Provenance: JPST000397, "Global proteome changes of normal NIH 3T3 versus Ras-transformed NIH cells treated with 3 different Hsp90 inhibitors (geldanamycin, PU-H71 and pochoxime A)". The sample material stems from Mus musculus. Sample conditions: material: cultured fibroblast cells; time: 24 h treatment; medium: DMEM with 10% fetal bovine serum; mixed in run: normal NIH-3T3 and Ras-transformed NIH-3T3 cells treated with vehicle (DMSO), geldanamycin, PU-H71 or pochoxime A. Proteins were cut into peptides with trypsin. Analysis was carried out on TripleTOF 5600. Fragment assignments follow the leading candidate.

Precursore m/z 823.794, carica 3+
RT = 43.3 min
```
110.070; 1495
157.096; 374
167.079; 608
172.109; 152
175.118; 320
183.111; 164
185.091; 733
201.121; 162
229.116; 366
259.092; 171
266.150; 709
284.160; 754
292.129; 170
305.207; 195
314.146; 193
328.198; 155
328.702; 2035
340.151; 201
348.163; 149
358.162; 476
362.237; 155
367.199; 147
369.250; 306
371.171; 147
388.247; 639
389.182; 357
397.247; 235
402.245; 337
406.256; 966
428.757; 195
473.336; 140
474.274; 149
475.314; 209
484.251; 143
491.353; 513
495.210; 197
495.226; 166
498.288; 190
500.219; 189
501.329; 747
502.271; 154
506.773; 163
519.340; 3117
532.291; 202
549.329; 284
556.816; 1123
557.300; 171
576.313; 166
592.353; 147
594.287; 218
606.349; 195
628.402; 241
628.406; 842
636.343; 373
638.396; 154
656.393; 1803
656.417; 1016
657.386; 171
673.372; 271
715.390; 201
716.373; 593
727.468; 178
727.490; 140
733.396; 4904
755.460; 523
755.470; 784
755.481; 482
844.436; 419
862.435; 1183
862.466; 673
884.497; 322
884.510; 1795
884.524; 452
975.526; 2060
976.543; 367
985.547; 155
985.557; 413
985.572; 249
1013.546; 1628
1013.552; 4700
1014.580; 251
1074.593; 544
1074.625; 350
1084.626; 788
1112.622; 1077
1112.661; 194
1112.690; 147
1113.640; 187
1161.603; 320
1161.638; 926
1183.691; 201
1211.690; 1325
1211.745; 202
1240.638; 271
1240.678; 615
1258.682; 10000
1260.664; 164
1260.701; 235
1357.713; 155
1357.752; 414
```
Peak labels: y12 1258.682 | y7 733.396 | b6 1013.552 | b2 519.340 | y9 975.526 | b3^2+ 328.702 | b3 656.393 | b5 884.510 | imm H 110.070 | b8 1211.690 | y8 862.435 | b7^2+ 556.816 | b7 1112.622 | b1 406.256 | y11 1161.638 | a3 628.406 | a7 1084.626 | b4 755.470 | VPS internal 284.160 | b2-H2O 501.329 | PS internal 185.091 | VPS-H2O internal 266.150 | y12-H2O 1240.678 | PS-H2O internal 167.079 | y7-NH3 716.373 | y10 1074.593 | a2 491.353 | VEE internal 358.162 | y8-H2O 844.436 | y13 1357.752 | a6 985.557 | PS-CO internal 157.096 | y6 636.343 | VE internal 229.116 | PSFG internal 389.182 | y4 402.245 | y1 175.118 | y5-NH3 532.291 | y7-H2O 715.390 | a8 1183.691 | VEE-H2O internal 340.151 | b8^2+ 606.349 | EE internal 259.092 | SFG internal 292.129 | VE-CO internal 201.121 | y3-NH3 328.198 | b3-H2O 638.396 | y7^2+ 367.199
Putative IDs:
#1 [iTRAQ8plex]-TLHVEEVVPSVIEPSFGLGR | 0.99
Modified residues: an iTRAQ 8-plex tag on the N-terminus
Chemical formula: C105[13C]7H181N28[15N]O33
Cleavages seen: 16 of 19
Source protein: Glycine--tRNA ligase (Gars1, Q9CZD3)
Residues: 554-573
Taxon: Mus musculus
Precursor neutral mass: 2468.360 Da